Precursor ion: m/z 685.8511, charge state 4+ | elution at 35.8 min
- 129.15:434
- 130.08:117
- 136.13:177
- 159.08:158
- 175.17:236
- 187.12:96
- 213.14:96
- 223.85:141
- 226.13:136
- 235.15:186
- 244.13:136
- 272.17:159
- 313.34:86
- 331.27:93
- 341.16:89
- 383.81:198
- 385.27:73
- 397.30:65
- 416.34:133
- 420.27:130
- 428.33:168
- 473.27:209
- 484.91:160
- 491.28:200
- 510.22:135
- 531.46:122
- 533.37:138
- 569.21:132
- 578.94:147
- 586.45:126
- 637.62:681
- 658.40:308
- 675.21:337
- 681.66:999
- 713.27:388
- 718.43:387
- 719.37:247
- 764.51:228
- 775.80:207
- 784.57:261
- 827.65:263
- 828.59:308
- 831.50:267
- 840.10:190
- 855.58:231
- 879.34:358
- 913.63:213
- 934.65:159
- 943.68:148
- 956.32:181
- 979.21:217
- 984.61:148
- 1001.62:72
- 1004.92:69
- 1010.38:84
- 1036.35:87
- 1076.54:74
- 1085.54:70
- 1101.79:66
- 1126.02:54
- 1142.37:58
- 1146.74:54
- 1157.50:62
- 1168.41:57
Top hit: RSASAPTLAETEKETAEHLNLAGTSR (confident)
Chemical formula: C113H190N36O43
Theoretical neutral mass: 2739.3787 Da
Intensity explained: 59%
Species: Mus musculus
Neutral mass: 2739.375 Da
Order not fixed by the main ion series: R1-S2, A3-A5, P6-L8, E12-E17, G23-S25
What each peak is: y1 = 175.17 | y4 = 420.27 | y5 = 491.28 | y7 = 718.43 | y8 = 831.50 | y8++ = 416.34 | y9++ = 484.91 | y15++ = 828.59 | y16++ = 879.34 | y17++ = 943.68 | y18++ = 979.21 | b2 = 244.13 | b5 = 473.27 | b8 = 784.57 | b9 = 855.58 | b9++ = 428.33 | b10 = 984.61 | b11 = 1085.54 | b18+++ = 637.62 | b19+++ = 675.21 | b20+++ = 713.27 | y17-H2O++ = 934.65 | b2-H2O = 226.13 | b4-NH3 = 385.27 | a1 = 129.15 | y16+++ or y6-H2O = 586.45 | precursor-H2O++++ = 681.66

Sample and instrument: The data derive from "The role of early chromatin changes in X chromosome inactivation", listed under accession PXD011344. Taxonomy: Mus musculus. Experimental condition: strain: TX1072 female embryonic stem cell line or derived clone; material: embryonic stem cell nuclear extract; extract: anti-FLAG immunoprecipitation, on-bead digest. Enzyme used for proteolysis: trypsin. Fragmentation by HCD; spectra measured on Orbitrap Fusion. Expect fragment mass errors of up to 0.5 m/z.